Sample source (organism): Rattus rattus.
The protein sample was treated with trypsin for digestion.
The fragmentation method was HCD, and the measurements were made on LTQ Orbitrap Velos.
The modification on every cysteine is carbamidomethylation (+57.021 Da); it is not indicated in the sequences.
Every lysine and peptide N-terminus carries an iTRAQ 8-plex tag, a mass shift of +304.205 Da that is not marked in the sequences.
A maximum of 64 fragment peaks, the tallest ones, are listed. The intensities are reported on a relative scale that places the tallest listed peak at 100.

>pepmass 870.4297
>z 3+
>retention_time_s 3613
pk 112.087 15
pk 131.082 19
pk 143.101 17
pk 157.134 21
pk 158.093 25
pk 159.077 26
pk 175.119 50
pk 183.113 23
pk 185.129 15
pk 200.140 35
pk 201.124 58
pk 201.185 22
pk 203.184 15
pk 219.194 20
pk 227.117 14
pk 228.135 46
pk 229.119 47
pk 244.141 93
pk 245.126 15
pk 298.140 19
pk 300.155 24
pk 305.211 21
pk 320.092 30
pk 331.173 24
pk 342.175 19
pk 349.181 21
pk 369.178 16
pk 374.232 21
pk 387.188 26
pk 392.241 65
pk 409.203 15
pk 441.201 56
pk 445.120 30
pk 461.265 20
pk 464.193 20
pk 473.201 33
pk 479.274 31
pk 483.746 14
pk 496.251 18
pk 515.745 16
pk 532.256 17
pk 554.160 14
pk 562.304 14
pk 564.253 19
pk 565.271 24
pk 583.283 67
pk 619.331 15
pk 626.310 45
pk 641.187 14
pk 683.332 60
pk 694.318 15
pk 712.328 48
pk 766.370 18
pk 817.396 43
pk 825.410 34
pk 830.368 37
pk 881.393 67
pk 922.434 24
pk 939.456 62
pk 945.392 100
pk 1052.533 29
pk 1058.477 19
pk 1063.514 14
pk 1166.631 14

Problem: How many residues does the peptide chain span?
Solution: A total of 21 residues.

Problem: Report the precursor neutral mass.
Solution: With 1.00728 as the proton mass, (m/z − 1.00728) × 3 = 2608.267 Da.

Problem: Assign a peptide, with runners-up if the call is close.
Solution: SSM[Oxidation]GM[Oxidation]DISAIDLINIESFSSR
Conf.: firm
Next best: -

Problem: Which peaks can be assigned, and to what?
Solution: 945.39 b6, 244.14 y2-H2O, 881.39 b6-CH4SO, 583.28 y5, 392.24 b1, 939.46 y8, 683.33 b4, 201.12 int. IS, 175.12 y1, 712.33 y6, 229.12 int. DI, 228.14 int. IN, 626.31 b3, 830.37 b5, 200.14 int. IN-CO, 825.41 y7, 479.27 b2, 320.09 int. GM[Oxidation]D, 1052.53 y9, 387.19 int. DISA, 159.08 int. SA, 158.09 y1-NH3, 331.17 y3-H2O, 565.27 y5-H2O, 300.16 int. AID, 922.43 y8-NH3, 183.11 int. IS-H2O, 157.13 int. AI-CO, 305.21 tag ion, 349.18 y3, 461.27 b2-H2O, 131.08 int. SA-CO, 1058.48 b7, 766.37 b5-CH4SO, 496.25 y4, 245.13 y2-NH3, 112.09 immonium R-NH3, 694.32 y6-H2O, 185.13 int. AI, 619.33 b4-CH4SO, 562.30 b3-CH4SO